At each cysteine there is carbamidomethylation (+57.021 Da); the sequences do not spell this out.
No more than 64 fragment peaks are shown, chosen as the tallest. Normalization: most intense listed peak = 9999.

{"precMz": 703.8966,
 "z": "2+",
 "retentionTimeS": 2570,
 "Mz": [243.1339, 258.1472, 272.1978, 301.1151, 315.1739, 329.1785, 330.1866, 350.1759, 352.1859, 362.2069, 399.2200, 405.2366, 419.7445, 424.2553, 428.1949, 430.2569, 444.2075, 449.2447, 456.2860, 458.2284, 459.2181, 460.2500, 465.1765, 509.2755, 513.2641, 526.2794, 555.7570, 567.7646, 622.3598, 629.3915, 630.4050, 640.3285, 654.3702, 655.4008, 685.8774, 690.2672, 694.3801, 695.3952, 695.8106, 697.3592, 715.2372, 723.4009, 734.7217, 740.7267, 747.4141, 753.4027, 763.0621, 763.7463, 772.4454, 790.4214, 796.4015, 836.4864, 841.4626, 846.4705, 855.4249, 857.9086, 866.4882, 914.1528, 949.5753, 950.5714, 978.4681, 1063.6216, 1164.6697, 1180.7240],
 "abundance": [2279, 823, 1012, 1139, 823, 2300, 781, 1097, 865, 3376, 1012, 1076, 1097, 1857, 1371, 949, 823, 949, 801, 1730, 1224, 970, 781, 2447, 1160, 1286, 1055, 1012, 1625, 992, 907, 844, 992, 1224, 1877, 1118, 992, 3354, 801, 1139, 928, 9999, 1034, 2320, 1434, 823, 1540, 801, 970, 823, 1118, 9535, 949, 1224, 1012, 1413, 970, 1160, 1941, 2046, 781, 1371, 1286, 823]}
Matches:
* LETNLITLFSGAK [0.99]
Chemical formula: C64H107N15O20; Theoretical neutral mass: 1405.7817 Da; Cleavages seen: 8 of 12; Measured neutral mass: 1405.779 Da; Stretches of unproven order: L1-E2, S10-K13
Ion assignments:
y4 362.21
y5 509.28
y6 622.36
y7 723.40
y8 836.49
y9 949.58
y10 1063.62
y11 1164.67
b2 243.13
b4 458.23
y3-17 258.15
precursor-17^2 695.40
internal-TLFS 449.24
y9 M+1 950.57

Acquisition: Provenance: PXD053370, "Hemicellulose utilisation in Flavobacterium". Sampled organism(s): Flavobacterium sp. F52. Sample details: strain: DSM2064 (UW101); material: whole cells; medium: minimal A medium with xyloglucan. Proteins were cut into peptides with trypsin. Acquired on Orbitrap Fusion.